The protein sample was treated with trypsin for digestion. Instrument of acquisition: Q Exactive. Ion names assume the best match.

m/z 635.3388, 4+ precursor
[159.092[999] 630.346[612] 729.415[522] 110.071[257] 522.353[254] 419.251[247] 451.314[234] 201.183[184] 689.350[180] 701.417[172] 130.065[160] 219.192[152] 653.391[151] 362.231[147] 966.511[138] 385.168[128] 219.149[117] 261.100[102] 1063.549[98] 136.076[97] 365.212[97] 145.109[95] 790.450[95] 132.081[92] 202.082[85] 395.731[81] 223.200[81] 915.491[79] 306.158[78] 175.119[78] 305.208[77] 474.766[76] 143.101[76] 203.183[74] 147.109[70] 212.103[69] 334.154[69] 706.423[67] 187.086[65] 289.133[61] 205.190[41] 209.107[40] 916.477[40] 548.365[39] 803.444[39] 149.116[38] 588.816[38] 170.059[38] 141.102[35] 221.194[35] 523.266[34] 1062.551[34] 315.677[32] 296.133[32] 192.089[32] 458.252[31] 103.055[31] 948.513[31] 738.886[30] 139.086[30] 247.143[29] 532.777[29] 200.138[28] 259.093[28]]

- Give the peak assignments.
  451.314 = y1, 522.353 = y2, 653.391 = y3, 790.450 = y4, 395.731 = y4(2+), 948.513 = y6, 474.766 = y6(2+), 1063.549 = y7, 588.816 = y8(2+), 689.350 = y10(2+), 738.886 = y11(2+), 362.231 = b1, 419.251 = b2, 630.346 = b4, 729.415 = b5, 915.491 = b6, 1062.551 = b7, 523.266 = y7-H2O(2+), 701.417 = a5, 202.082 = int. SN, 212.103 = int. PN, 219.149 = int. FV-CO, 247.143 = int. FV, 296.133 = int. GTH, 306.158 = int. WF-CO, 334.154 = int. WF, 110.071 = immonium H, 159.092 = immonium W, 305.208 = tag ion

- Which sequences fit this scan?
  [iTRAQ8plex]-GGPNVWFVSNIDGTHMAK[iTRAQ8plex] 0.99